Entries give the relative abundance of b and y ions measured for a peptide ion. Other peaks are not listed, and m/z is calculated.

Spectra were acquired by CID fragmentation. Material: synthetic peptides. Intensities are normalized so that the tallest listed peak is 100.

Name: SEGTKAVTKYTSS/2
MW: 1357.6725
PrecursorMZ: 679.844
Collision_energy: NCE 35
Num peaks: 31
217.082 10 b2
274.103 7 b3
287.645 3 b6++
294.130 6 y3
375.151 20 b4
387.703 2 b8++
393.206 10 y7++
428.724 1 y8++
451.751 3 b9++
457.193 23 y4
492.772 9 y9++
503.246 15 b5
533.282 30 b10++
543.295 7 y10++
571.806 100 y11++
574.283 75 b6
583.806 72 b11++
585.288 34 y5
627.322 64 b12++
636.328 38 y12++
673.352 12 b7
686.336 24 y6
774.399 38 b8
785.404 49 y7
856.441 79 y8
902.494 50 b9
984.536 21 y9
1065.557 41 b10
1085.584 3 y10
1142.605 9 y11
1166.605 9 b11

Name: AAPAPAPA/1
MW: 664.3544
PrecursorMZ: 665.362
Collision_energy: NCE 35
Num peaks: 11
187.108 2 y2
240.134 8 b3
258.145 29 y3
311.171 4 b4
355.198 35 y4
408.224 36 b5
426.235 58 y5
479.261 51 b6
523.287 100 y6
576.314 19 b7
594.325 5 y7

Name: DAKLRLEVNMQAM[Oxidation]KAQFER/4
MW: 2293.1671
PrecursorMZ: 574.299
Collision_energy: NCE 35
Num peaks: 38
175.119 7 y1
187.071 7 b2
375.522 3 y9+++
389.714 7 y6++
413.743 7 b7++
419.202 3 y10+++
428.250 7 b4
433.568 3 b11+++
451.230 13 y3
457.217 3 y11+++
463.277 17 b8++
490.239 7 y12+++
498.750 23 y8++
506.259 7 b13+++
520.298 23 b9++
533.254 7 y13+++
548.957 17 b14+++
562.779 33 y9++
579.289 7 y4
584.352 7 b5
585.819 7 b10++
615.322 3 b16+++
622.982 17 y15+++
628.300 27 y10++
650.326 47 y5
660.677 100 y16+++
664.345 10 b17+++
685.366 40 b12++
697.436 7 b6
703.375 70 y17+++
707.359 13 b18+++
727.054 17 y18+++
734.855 20 y12++
758.884 10 b13++
778.421 13 y6
822.932 3 b14++
826.478 3 b7
925.547 7 b8

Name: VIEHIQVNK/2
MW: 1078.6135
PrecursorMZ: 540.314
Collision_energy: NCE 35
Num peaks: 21
213.160 31 b2
244.645 2 y4++
261.156 24 y2
342.202 13 b3
360.224 24 y3
360.706 4 b6++
369.716 29 y6++
410.240 4 b7++
434.238 89 y7++
467.261 9 b8++
479.261 33 b4
488.283 56 y4
490.780 62 y8++
592.345 36 b5
601.367 47 y5
720.404 36 b6
738.426 82 y6
819.472 42 b7
867.468 100 y7
933.515 47 b8
980.552 2 y8

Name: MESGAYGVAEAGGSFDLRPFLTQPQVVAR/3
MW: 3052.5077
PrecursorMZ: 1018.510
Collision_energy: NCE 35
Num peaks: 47
444.293 1 y4
476.181 2 b5
628.362 3 y11++
639.244 4 b6
669.404 7 y6
696.266 2 b7
706.412 10 y12++
762.954 32 y13++
795.334 10 b8
797.463 4 y7
820.468 6 y14++
866.371 5 b9
894.002 8 y15++
898.510 5 y8
899.907 5 b18++
937.518 9 y16++
948.433 3 b19++
966.029 20 y17++
994.539 50 y18++
995.414 22 b10
1030.058 30 y19++
1066.451 6 b11
1078.510 4 b21++
1094.579 37 y20++
1123.472 4 b12
1129.033 2 b22++
1130.098 100 y21++
1158.663 1 y10
1179.632 19 y22++
1180.494 7 b13
1193.063 5 b23++
1208.143 80 y23++
1241.589 2 b24++
1255.716 9 y11
1267.526 3 b14
1289.674 56 y24++
1305.618 2 b25++
1325.193 6 y25++
1353.703 8 y26++
1355.152 6 b26++
1397.220 18 y27++
1404.687 1 b27++
1414.594 2 b15
1440.205 1 b28++
1461.741 2 y28++
1524.901 1 y13
1529.621 3 b16

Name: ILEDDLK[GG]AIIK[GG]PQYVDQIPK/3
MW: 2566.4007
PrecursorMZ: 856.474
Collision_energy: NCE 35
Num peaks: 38
244.166 2 y2
356.218 6 b3
357.250 4 y3
471.245 3 b4
485.308 9 y4
544.293 42 y9++
586.272 7 b5
600.335 7 y5
619.853 2 b10++
665.362 47 y10++
699.356 13 b6
721.904 12 y11++
740.922 26 b11++
778.446 11 y12++
789.448 2 b12++
813.964 12 y13++
862.467 6 y7
935.033 11 y14++
941.494 11 b7
984.544 5 b15++
990.525 4 y8
991.575 7 y15++
1012.531 15 b8
1042.057 6 b16++
1049.089 11 y16++
1087.578 100 y9
1106.086 2 b17++
1106.602 30 y17++
1125.615 24 b9
1162.628 26 b18++
1171.124 50 y18++
1211.155 1 b19++
1227.666 5 y19++
1238.699 28 b10
1329.716 7 y10
1442.800 3 y11
1480.837 14 b11
1626.921 1 y13